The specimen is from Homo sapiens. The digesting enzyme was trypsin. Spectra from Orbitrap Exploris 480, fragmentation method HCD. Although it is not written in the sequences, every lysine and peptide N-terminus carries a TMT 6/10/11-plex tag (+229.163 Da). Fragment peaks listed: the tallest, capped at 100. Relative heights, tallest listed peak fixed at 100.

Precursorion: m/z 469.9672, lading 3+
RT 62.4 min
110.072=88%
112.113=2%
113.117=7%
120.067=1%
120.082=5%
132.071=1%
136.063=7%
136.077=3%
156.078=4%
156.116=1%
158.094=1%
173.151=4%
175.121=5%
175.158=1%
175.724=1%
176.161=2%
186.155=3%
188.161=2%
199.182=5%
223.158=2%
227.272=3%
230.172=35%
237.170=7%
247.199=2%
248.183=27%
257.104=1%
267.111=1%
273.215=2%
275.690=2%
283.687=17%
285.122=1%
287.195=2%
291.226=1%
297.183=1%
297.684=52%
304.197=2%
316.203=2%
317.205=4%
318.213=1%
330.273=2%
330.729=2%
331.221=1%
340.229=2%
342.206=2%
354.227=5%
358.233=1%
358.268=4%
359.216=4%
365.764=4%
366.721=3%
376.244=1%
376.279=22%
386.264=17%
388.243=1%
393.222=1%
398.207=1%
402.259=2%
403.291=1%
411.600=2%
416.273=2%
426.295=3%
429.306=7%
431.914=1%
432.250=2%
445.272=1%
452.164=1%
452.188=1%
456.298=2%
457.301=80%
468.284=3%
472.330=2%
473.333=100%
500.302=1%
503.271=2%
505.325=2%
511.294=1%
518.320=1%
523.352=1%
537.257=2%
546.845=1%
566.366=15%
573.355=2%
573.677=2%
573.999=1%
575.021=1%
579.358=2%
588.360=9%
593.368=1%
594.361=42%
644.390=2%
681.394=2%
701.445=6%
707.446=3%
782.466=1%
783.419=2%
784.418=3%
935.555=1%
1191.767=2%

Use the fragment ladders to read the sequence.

Neutral mass 1406.880 Da (precursor m/z 469.9672, 3+).

Stepping through the y ions from the C-terminus, beginning from water plus a proton (19.018):
y1 376.279: +357.261 = K(+229.16)
y2 473.333: +97.054 = P
y3 588.360: +115.027 = D
y4 701.445: +113.085 = L/I
Taking the last y ion from MH+ leaves 706.44 = a stretch that the mass alone does not identify

Series: b; read from: N-terminus; start: a proton (1.007):
b1 287.195: +286.188 = G with the terminal +229.16
b2 386.264: +99.069 = V
b3 457.301: +71.037 = A
b4 594.361: +137.060 = H
b5 707.446: +113.085 = L/I
b7 935.555: +228.109 = possibly D + L/I, or E + V, or M + P
Remaining mass between the last b ion and MH+ - H2O: 454.32 = possibly K(+229.16) + P

The sequence assigned to this spectrum is GVAHIIDPK, and its computed mass is 1406.865 Da. Telling L from I takes more than these masses.

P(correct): 0.99
Assigned peaks: 473.333 [y2+]; 110.072 [Imm-H]; 457.301 [b3+]; 297.684 [b4++]; 594.361 [b4+]; 230.172 [tag ion]; 376.279 [y1+]; 386.264 [b2+]; 566.366 [a4+]; 588.360 [y3+]; 429.306 [a3+]; 237.170 [y2++]; 701.445 [y4+]; 354.227 [b5++]; 358.268 [a2+]; 468.284 [b7++]; 707.446 [b5+]; 287.195 [b1+]; 342.206 [internal IID]; 935.555 [b7+]